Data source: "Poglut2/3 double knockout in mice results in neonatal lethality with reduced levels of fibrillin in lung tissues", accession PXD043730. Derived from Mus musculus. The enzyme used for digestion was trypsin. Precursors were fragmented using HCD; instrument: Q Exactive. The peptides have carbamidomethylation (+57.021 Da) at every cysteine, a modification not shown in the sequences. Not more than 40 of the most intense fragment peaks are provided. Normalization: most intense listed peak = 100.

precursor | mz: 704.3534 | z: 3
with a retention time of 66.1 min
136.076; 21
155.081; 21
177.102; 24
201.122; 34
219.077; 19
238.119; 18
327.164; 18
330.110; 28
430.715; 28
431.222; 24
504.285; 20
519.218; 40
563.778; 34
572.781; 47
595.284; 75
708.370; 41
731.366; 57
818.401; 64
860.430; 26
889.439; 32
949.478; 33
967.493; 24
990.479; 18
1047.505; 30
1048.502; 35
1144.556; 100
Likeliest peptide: AHSADLLTSAPGTASPLCWR - high
PTMs: only the fixed ones | Chemical formula: C91H143N27O29S | Monoisotopic mass: 2110.0266 Da | Intensity explained: 69% | Bond coverage: 8 of 19 | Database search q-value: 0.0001 | Organism: Mus musculus | Measured neutral mass: 2110.038 Da
Matched peaks: 731.366 (y5); 818.401 (y6 +S); 889.439 (y7 +A); 990.479 (y8 +T); 1047.505 (y9 +G); 1144.556 (y10 +P); 572.781 (y10++); 595.284 (b6); 708.370 (b7 +L); 967.493 (b10 +TSA); 563.778 (y10-H2O++); 949.478 (b10-H2O); 155.081 (internal PG); 327.164 (internal APGT); 1048.502 (y9 13C)